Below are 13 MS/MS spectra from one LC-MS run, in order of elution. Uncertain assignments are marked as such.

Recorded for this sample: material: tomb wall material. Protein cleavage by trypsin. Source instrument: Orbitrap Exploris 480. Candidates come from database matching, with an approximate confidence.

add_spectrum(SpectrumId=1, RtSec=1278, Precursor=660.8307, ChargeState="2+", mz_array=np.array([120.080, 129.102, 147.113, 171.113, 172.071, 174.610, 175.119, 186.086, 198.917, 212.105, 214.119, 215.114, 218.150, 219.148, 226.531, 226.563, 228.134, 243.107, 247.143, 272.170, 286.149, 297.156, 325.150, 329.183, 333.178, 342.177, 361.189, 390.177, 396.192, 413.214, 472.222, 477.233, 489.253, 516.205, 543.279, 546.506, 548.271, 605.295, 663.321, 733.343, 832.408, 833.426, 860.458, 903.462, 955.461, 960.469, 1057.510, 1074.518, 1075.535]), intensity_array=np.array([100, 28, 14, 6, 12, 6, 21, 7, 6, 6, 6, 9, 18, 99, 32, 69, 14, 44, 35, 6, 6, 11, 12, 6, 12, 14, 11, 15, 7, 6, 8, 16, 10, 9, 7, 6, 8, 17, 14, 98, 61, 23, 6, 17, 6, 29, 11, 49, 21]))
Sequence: FVNGAVAGGAGSDAK - 0.99
Residues whose order the peaks leave open: F1-V2, A7-G8, G11-S12
Annotated peaks: {"120.080": "imm F", "219.148": "a2", "733.343": "y9", "832.408": "y10", "1074.518": "y13", "243.107": "int. NGA", "247.143": "b2", "960.469": "y12", "129.102": "y1-H2O", "218.150": "y2", "605.295": "y7", "903.462": "y11", "477.233": "y5", "147.113": "y1", "342.177": "int. VNGA", "228.134": "int. GAV", "172.071": "int. NG", "333.178": "y3", "1057.510": "y13-NH3", "361.189": "b3", "489.253": "b5", "472.222": "b5-NH3", "548.271": "y6", "186.086": "int. AGG", "171.113": "int. AV", "214.119": "int. VN"}

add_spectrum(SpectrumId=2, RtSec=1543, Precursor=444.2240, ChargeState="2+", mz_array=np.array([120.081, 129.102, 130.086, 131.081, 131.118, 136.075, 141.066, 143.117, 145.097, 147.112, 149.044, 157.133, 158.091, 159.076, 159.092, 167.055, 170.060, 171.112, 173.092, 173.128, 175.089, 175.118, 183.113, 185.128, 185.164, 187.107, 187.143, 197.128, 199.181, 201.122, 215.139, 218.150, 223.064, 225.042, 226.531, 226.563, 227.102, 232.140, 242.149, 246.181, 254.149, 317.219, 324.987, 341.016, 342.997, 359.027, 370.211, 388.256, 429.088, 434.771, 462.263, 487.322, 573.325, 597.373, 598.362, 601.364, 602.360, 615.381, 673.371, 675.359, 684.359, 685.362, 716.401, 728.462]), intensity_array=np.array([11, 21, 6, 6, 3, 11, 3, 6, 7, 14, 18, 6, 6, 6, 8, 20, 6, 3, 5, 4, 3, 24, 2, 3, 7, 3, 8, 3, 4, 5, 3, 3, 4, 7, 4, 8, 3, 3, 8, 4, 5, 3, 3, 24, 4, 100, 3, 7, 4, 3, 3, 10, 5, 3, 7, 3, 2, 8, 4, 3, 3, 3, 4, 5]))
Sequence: MAENPLGR - 0.85
Residues whose order the peaks leave open: M1-A2, E3-L6
Annotated peaks: {"175.118": "y1", "158.091": "y1-NH3", "175.089": "a2", "685.362": "y6", "232.140": "y2"}

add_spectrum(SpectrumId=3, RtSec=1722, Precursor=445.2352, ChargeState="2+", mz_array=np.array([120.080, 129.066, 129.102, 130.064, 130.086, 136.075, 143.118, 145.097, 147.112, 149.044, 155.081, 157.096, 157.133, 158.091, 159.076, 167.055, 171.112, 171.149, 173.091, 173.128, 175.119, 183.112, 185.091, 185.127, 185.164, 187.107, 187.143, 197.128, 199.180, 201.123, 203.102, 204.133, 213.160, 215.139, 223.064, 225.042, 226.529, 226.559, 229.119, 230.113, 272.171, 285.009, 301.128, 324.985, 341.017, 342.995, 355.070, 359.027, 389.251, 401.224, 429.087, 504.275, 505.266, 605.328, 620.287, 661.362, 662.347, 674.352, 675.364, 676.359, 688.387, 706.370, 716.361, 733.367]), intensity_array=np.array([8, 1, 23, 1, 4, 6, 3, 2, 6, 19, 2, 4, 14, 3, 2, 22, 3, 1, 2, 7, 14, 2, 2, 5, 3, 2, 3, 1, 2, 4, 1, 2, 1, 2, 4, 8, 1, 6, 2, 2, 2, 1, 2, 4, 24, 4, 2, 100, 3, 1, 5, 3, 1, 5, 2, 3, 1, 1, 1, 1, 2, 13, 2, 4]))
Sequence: GVLDEATGK - 0.75; GVITDAEGK - 0.10; GVITAEDGK - 0.05
Annotated peaks (top candidate): {"129.102": "a2", "147.112": "y1", "733.367": "y7", "130.086": "y1-NH3", "157.096": "b2", "620.287": "y6", "187.107": "y2-NH3", "204.133": "y2"}

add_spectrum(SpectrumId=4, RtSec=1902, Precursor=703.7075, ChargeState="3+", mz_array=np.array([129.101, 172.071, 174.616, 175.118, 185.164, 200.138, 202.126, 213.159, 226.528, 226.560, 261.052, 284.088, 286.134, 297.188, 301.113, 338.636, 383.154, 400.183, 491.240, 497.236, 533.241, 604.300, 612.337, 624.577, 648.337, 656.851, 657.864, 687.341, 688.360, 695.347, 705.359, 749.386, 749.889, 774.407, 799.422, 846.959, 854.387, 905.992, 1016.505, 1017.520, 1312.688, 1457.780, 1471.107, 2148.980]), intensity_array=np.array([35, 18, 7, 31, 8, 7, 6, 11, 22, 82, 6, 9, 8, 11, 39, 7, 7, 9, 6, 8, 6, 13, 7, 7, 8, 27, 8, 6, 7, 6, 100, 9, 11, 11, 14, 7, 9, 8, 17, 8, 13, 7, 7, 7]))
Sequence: NGEVLVGQPAKNQAVTNVDR - 0.90
Residues whose order the peaks leave open: N1-G2, L5-V6, G7-Q8, P9-K11, N12-Q13, A14-V15, T16-D19
Annotated peaks: {"301.113": "b3", "175.118": "y1", "656.851": "y12^2", "172.071": "b2", "1016.505": "y9", "1312.688": "y12", "604.300": "y5", "749.889": "y14^2+i", "774.407": "y7", "297.188": "int. PAK", "284.088": "b3-NH3", "749.386": "y14^2", "400.183": "b4", "648.337": "y12-NH3^2", "612.337": "b6", "383.154": "b4-NH3", "846.959": "y16-NH3^2", "695.347": "b14-NH3^2"}

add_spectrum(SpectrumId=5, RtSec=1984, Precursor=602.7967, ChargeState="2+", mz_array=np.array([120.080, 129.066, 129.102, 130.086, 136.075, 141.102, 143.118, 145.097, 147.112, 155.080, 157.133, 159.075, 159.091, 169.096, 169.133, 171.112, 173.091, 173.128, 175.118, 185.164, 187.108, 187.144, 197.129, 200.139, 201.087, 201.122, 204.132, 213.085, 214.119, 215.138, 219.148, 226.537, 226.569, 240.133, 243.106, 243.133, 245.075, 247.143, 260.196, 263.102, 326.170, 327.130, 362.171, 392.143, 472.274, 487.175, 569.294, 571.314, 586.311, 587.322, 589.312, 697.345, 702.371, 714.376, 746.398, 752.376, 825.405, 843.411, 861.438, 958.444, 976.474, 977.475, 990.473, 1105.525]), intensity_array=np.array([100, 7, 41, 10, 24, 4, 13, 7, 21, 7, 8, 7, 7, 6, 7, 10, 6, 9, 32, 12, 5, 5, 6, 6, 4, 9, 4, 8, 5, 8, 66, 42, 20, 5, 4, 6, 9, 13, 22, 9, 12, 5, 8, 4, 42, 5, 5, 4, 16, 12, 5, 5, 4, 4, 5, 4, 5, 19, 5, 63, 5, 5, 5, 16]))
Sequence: VFDEQNPDLK - 0.99
Residues whose order the peaks leave open: P7-D8
Annotated peaks: {"120.080": "imm F", "219.148": "a2", "958.444": "y8", "472.274": "y4", "129.102": "y1-H2O", "260.196": "y2", "147.112": "y1", "843.411": "y7", "586.311": "y5", "1105.525": "y9", "247.143": "b2", "326.170": "int. PDL", "130.086": "y1-NH3", "263.102": "int. FD", "245.075": "int. DE", "213.085": "int. PD", "362.171": "b3", "697.345": "y6-NH3", "569.294": "y5-NH3", "825.405": "y7-H2O", "487.175": "int. DEQN", "327.130": "int. NPD", "392.143": "int. FDE", "243.106": "int. QN", "714.376": "y6"}

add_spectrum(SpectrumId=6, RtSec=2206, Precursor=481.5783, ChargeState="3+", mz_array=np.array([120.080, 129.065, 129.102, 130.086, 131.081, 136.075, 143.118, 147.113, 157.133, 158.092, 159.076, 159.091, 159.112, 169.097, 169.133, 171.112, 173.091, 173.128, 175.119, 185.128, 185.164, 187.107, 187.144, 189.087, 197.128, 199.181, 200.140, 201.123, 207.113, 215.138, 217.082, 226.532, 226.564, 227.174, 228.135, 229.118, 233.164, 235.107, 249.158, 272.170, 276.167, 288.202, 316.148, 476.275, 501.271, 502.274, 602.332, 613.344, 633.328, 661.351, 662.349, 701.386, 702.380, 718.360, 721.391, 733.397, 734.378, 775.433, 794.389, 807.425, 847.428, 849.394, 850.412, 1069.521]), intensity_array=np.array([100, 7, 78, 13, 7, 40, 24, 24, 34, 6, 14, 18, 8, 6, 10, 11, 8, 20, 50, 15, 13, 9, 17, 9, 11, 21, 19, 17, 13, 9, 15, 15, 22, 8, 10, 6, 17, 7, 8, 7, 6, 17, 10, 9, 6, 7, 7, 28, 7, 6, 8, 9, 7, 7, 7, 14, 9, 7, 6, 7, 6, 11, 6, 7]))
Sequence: ILM[Oxidation]FDGHPNVQR - 0.90
Residues whose order the peaks leave open: F4-D5, G6-H7, P8-Q11
Annotated peaks: {"120.080": "imm F", "175.119": "y1", "613.344": "y5", "199.181": "a2", "227.174": "b2", "807.425": "y7", "1069.521": "y9", "158.092": "y1-NH3"}

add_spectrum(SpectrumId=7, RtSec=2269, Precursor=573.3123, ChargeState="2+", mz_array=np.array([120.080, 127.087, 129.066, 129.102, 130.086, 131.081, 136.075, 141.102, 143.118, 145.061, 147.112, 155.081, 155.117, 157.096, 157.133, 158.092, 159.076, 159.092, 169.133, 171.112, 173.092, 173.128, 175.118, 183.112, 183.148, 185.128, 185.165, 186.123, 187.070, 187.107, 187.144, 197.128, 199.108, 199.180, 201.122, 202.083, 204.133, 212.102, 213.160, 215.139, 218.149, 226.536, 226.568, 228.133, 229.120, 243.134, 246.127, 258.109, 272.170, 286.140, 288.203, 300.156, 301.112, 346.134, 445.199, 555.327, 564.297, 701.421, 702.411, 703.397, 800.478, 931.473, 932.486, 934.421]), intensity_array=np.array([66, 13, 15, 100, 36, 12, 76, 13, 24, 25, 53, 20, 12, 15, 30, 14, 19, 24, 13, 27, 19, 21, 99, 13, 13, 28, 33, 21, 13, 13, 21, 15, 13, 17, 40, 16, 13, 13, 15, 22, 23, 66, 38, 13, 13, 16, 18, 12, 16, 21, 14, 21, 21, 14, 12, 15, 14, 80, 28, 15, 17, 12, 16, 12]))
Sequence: SGSNVGLELAAK - 0.90
Residues whose order the peaks leave open: S1-G2, S3-N4, G6-A10
Annotated peaks: {"129.102": "y1-H2O", "701.421": "y7", "147.112": "y1", "201.122": "y2-NH3", "130.086": "y1-NH3", "145.061": "b2", "218.149": "y2", "800.478": "y8", "564.297": "precursor-H2O^2", "346.134": "b4", "445.199": "b5"}

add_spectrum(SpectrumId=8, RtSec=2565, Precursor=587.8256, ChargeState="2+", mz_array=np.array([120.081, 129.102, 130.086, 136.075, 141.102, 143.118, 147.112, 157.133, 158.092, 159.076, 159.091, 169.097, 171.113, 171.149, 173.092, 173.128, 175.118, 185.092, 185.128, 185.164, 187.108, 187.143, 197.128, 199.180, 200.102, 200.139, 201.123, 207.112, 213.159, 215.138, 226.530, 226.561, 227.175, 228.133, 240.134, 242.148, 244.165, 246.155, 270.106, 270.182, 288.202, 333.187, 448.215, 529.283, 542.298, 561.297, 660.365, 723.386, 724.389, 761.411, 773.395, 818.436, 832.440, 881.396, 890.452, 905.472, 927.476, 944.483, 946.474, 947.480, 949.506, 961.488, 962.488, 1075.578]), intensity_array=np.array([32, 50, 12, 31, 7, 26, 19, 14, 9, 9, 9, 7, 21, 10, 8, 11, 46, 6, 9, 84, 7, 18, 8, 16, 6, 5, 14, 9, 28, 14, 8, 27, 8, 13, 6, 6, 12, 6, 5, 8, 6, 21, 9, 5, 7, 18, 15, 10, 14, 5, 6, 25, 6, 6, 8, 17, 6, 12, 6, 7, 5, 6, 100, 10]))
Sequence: VLGSGTVLDSAR - 0.99
Residues whose order the peaks leave open: none
Annotated peaks: {"962.488": "y10", "185.164": "a2", "175.118": "y1", "213.159": "b2", "143.118": "int. LG-CO", "818.436": "y8", "333.187": "y3", "171.113": "int. LG", "561.297": "y5", "905.472": "y9", "660.365": "y6", "201.123": "int. TV", "944.483": "y10-H2O", "173.128": "int. TV-CO", "1075.578": "y11", "448.215": "y4", "159.076": "int. GT", "158.092": "y1-NH3", "270.182": "b3", "246.155": "y2", "529.283": "y11-H2O^2", "761.411": "y7"}

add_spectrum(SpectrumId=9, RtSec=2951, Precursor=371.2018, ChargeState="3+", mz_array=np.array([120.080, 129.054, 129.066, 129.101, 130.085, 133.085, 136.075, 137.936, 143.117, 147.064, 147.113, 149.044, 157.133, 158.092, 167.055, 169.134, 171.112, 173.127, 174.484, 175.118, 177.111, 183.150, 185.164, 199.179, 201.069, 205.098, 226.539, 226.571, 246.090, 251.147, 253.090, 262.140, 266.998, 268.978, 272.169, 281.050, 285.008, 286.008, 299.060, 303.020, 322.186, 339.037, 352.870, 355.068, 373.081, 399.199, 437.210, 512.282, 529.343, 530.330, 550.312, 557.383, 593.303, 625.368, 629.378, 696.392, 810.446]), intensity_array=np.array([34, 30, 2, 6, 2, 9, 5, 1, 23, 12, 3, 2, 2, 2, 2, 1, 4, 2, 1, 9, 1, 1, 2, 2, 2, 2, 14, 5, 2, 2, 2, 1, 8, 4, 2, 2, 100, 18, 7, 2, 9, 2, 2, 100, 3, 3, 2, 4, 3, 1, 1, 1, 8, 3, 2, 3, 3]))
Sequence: GLMNAILHDK - 0.90
Residues whose order the peaks leave open: G1-L2, N4-A5
Annotated peaks: {"143.117": "a2", "129.101": "y1-H2O", "171.112": "b2", "512.282": "y4", "399.199": "y3", "147.113": "y1", "625.368": "y5", "810.446": "y7", "130.085": "y1-NH3", "262.140": "y2"}

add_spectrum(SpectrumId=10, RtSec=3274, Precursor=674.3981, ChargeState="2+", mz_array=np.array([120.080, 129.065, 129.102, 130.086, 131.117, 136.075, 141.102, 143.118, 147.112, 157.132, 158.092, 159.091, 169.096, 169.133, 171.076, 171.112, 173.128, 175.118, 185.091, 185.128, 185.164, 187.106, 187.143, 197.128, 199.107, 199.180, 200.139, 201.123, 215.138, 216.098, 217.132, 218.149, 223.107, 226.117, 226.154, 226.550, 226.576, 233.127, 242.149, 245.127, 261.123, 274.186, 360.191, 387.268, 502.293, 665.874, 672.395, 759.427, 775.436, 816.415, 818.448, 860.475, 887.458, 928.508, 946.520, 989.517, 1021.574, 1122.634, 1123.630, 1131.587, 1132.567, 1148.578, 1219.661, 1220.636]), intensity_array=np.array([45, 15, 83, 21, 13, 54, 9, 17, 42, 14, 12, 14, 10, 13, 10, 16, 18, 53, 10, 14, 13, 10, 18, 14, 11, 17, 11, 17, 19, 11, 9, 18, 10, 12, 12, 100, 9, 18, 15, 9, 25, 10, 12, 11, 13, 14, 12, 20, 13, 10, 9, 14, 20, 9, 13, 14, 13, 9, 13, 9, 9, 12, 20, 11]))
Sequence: KPTYELLTLAAK - 0.90
Residues whose order the peaks leave open: K1-P2, T3-T8, L9-A10
Annotated peaks: {"129.102": "y1-H2O", "136.075": "imm Y", "147.112": "y1", "130.086": "y1-NH3", "218.149": "y2", "201.123": "y2-NH3", "946.520": "b8", "502.293": "y9-H2O^2", "226.154": "b2", "200.139": "y2-H2O", "1122.634": "y10", "928.508": "b8-H2O"}

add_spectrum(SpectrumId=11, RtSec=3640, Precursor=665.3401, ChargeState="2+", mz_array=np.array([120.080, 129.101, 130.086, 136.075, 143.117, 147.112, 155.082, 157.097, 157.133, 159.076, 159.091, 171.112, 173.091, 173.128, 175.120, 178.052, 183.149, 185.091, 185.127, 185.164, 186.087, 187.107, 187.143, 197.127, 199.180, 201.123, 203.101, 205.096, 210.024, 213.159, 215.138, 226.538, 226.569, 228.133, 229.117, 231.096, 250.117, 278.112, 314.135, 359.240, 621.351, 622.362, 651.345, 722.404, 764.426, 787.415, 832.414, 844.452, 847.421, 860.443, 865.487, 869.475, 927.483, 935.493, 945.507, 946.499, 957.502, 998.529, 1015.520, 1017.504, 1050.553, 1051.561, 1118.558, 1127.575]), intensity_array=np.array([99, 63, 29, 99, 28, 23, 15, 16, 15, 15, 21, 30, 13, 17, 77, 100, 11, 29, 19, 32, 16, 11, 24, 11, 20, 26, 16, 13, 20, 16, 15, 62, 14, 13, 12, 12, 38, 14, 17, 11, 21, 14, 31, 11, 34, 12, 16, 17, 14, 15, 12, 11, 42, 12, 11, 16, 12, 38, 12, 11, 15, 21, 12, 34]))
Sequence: TTEAYIYEAIR - 0.99
Residues whose order the peaks leave open: Y7-E8, A9-I10
Annotated peaks: {"136.075": "imm Y", "175.120": "y1", "927.483": "y7", "998.529": "y8", "1127.575": "y9", "764.426": "y6", "651.345": "y5", "185.091": "b2-H2O", "314.135": "b3-H2O", "203.101": "b2", "359.240": "y3"}

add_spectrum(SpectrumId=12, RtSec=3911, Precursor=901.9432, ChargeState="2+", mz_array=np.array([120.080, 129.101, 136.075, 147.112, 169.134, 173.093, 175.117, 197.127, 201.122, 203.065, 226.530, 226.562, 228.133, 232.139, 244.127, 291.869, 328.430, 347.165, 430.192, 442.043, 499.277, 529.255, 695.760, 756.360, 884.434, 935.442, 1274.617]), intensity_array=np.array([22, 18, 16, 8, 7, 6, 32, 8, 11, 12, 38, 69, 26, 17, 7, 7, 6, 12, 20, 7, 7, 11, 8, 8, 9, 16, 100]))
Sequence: SDLNVPLEGTTITDDGR - 0.90
Residues whose order the peaks leave open: S1-D2, L3-N4, P6-E8, G9-D14
Annotated peaks: {"1274.617": "y12", "175.117": "y1", "228.133": "int. LN", "430.192": "b4", "232.139": "y2", "935.442": "y9", "203.065": "b2", "347.165": "y3", "529.255": "b5", "197.127": "int. VP", "169.134": "int. VP-CO"}

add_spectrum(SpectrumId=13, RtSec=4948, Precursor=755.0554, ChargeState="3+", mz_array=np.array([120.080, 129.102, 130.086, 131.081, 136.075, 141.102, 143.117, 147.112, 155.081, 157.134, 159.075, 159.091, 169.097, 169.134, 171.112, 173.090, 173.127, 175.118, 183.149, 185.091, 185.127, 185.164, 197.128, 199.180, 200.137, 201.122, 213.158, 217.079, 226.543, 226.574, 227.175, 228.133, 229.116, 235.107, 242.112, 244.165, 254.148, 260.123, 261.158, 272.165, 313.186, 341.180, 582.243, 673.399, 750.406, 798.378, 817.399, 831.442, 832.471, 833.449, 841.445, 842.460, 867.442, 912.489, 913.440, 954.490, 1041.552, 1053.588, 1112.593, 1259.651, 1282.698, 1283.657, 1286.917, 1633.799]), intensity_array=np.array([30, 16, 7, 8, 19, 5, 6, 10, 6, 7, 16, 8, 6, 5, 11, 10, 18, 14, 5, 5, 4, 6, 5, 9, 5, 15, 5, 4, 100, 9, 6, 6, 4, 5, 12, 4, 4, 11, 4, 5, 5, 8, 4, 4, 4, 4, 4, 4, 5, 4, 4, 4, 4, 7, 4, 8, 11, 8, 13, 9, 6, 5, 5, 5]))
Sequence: SATVTAVTDSAFASLSHEDLLK - 0.90
Residues whose order the peaks leave open: S1-A2, V4-V7, T8-A11, S14-L15, S16-L21
Annotated peaks: {"120.080": "imm F", "159.075": "b2", "129.102": "y1-H2O", "1112.593": "y10", "242.112": "b3-H2O", "1041.552": "y9", "260.123": "b3", "147.112": "y1", "1259.651": "y11", "131.081": "a2", "341.180": "b4-H2O", "130.086": "y1-NH3", "1633.799": "y15", "841.445": "y7", "817.399": "y15^2"}